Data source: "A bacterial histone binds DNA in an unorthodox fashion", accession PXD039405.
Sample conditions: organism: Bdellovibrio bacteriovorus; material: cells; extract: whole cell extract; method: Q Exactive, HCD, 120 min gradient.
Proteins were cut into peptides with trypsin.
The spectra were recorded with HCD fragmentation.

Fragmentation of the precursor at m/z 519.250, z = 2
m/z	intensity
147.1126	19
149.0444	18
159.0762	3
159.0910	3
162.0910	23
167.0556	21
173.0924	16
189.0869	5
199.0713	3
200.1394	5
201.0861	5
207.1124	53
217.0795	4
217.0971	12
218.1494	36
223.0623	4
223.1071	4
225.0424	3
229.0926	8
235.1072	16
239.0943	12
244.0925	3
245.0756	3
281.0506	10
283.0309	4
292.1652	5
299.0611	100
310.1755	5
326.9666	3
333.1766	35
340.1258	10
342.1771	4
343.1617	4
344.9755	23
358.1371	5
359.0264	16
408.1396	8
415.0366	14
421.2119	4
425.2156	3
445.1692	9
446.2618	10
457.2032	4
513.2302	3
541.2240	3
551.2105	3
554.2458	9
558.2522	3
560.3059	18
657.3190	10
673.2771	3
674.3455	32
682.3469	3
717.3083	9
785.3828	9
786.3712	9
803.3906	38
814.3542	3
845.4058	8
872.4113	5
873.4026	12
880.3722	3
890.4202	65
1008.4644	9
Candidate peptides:
#1 FSENNLDAK - 99%
PTMs: none
Molecular formula: C44H68N12O17
Theoretical neutral mass: 1036.4825 Da
Share of listed intensity explained: 52%
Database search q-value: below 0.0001
From protein: Putative N-acetylneuraminic acid synthetase (neuB, Q6MMF1)
Location: 317-325
Taxon: Bdellovibrio bacteriovorus
Neutral mass: 1036.485 Da
Residues whose order the peaks leave open: none
Fragment assignments:
y1 147.1126
y2 218.1494
y3 333.1766
y4 446.2618
y5 560.3059
y6 674.3455
y7 803.3906
y8 890.4202
b2 235.1072
y2-H2O 200.1394
y6-NH3 657.3190
y7-H2O 785.3828
y8-H2O 872.4113
b2-H2O 217.0971
a2 207.1124
int SE-CO 189.0869
int SE-H2O 199.0713
int SE 217.0795
int NN 229.0926
int EN 244.0925
int ENN-H2O 340.1258
int NNL 342.1771
int NLD 343.1617
int ENN 358.1371
int SENN 445.1692
int NNLD 457.2032